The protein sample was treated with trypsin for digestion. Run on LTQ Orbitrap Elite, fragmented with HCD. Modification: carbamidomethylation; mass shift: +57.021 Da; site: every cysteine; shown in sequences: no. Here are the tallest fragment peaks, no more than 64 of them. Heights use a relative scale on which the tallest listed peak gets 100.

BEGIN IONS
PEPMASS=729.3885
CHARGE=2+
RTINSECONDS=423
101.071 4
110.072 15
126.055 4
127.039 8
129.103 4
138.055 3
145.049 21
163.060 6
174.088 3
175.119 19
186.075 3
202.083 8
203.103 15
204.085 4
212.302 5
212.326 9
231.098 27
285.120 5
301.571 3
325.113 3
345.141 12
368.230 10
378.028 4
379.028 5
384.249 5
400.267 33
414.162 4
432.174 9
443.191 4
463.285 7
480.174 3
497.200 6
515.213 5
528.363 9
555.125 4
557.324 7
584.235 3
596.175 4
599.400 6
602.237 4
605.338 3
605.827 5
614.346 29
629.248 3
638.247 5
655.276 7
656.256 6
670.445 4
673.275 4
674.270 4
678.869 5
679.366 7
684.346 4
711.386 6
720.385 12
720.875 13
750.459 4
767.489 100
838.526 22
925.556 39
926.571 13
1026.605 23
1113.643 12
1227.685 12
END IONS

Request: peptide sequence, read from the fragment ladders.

The precursor's neutral mass is 1456.762 Da, given m/z 729.3885 and charge 2+.

The y series goes from the C-terminus, and its starting value is water plus a proton (19.018):
y1 175.119: +156.101 = R
y3 400.267: +225.148 = perhaps K + P (order unknown)
y4 528.363: +128.096 = K
y5 599.400: +71.037 = A
y6 670.445: +71.045 = A
y7 767.489: +97.044 = P
y8 838.526: +71.037 = A
y9 925.556: +87.030 = S
y10 1026.605: +101.049 = T
y11 1113.643: +87.038 = S
y12 1227.685: +114.042 = N
Remainder from the last y ion to MH+: 230.08 = perhaps E + T (order unknown)

b ladder as read from the N-terminus, with a proton (1.007) as the base:
b2 231.098: +230.091 = perhaps E + T, or M + V (order unknown)
b3 345.141: +114.043 = N
b4 432.174: +87.033 = S

Putting the steps together: <230.091>NSTSAPAAK<225.148>R. This is not a full sequence.

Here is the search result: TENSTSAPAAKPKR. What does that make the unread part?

TE accounts for the 230.091 gap (calc. 230.090).
PK accounts for the 225.148 gap (calc. 225.148).
Peptide mass: 1456.763 Da (calculated).

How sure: 0.99
Peak identities: {"int. NS-CO": 174.09, "y1": 175.12, "int. NS": 202.08, "a2": 203.10, "b2": 231.10, "b3": 345.14, "int. PAAK": 368.23, "y7++": 384.25, "y3": 400.27, "b4-H2O": 414.16, "b4": 432.17, "y9++": 463.29, "b5-H2O": 515.21, "y4": 528.36, "y11++": 557.32, "y5": 599.40, "b6-H2O": 602.24, "y12-H2O++": 605.34, "y12-NH3++": 605.83, "y12++": 614.35, "y6": 670.45, "b7-H2O": 673.28, "b7-NH3": 674.27, "y13++": 678.87, "y13++ M+1": 679.37, "prec-H2O++": 720.39, "prec-NH3++": 720.88, "y7-NH3": 750.46, "y7": 767.49, "y8": 838.53, "y9": 925.56, "y10": 1026.61, "y11": 1113.64, "y12": 1227.69}